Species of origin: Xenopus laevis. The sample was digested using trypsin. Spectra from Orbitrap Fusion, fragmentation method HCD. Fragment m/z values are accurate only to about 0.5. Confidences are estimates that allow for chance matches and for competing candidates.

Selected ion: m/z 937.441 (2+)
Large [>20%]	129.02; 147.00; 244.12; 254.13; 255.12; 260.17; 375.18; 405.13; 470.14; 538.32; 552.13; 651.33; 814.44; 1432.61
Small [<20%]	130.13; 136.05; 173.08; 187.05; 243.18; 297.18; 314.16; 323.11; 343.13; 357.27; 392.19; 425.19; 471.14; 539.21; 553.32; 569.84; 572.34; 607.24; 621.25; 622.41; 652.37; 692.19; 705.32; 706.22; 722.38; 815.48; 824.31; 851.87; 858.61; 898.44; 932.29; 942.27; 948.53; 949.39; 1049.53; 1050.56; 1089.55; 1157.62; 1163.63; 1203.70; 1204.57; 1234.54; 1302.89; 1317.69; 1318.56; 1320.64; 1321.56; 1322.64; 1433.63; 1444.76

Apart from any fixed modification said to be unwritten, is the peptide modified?
No modifications to list.

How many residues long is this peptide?
It has 16 residues.

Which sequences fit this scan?
GAANQDNNFQYLYDLK (prob. 99%)

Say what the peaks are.
129.02	b2+
136.05	Imm-Y
147.00	y1+
243.18	y2-NH3+
260.17	y2+
297.18	b4-NH3+
314.16	b4+
357.27	y3-H2O+
375.18	y3+
425.19	b5-NH3+
538.32	y4+
651.33	y5+
814.44	y6+
815.48	y6+ M+1
932.29	b9+
1089.55	y8+
1203.70	y9+
1204.57	y9+ M+1
1317.69	y10+
1318.56	b12-H2O+
1432.61	y11+
1433.63	y11+ M+1